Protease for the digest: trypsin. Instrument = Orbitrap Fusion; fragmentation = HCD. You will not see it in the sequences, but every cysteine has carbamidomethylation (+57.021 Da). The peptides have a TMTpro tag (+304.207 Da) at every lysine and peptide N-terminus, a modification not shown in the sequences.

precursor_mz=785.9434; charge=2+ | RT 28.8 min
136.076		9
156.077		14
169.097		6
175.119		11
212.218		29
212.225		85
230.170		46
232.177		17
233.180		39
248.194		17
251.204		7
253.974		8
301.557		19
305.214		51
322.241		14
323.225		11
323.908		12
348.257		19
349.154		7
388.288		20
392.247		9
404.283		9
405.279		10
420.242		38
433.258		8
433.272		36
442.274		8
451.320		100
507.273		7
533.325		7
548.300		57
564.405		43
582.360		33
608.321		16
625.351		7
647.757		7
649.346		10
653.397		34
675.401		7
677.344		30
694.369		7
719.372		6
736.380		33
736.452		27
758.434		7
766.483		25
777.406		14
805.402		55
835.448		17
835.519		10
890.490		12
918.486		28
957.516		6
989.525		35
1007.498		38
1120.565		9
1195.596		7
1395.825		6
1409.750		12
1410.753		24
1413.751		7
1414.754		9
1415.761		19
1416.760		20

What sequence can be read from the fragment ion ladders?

Precursor (2+) at m/z 785.9434: neutral mass 1569.872 Da.

y series from the C-terminal end, starting value H2O + H+ (19.018):
y1 451.320: +432.302 = K(+304.21)
y2 582.360: +131.040 = M
y3 653.397: +71.037 = A
y4 766.483: +113.086 = L/I
Remainder from the last y ion to MH+: 804.40 = an unassigned stretch

Reading the b ions from the N-terminus, with a proton (1.007) as the start:
b1 433.272: +432.265 = Q with the terminal +304.21
b2 548.300: +115.028 = D
b3 677.344: +129.044 = E
b4 805.402: +128.058 = Q
b5 918.486: +113.084 = L/I
b6 989.525: +71.039 = A
b7 1120.565: +131.040 = M
Interval from the last b ion to the full peptide (MH+ less H2O): 432.30 = K(+304.21)

The spectrum is assigned to QDEQLAMK, calculated mass 1569.868 Da. Telling L from I takes more than these masses.

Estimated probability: 99%
Interpreted peaks: 451.32 is y1, 548.30 is b2, 805.40 is b4, 305.21 is tag ion, 433.27 is b1, 989.53 is b6, 653.40 is y3, 582.36 is y2, 677.34 is b3, 918.49 is b5, 766.48 is y4, 777.41 is a4, 890.49 is a5, 649.35 is a3, 405.28 is a1, 1120.57 is b7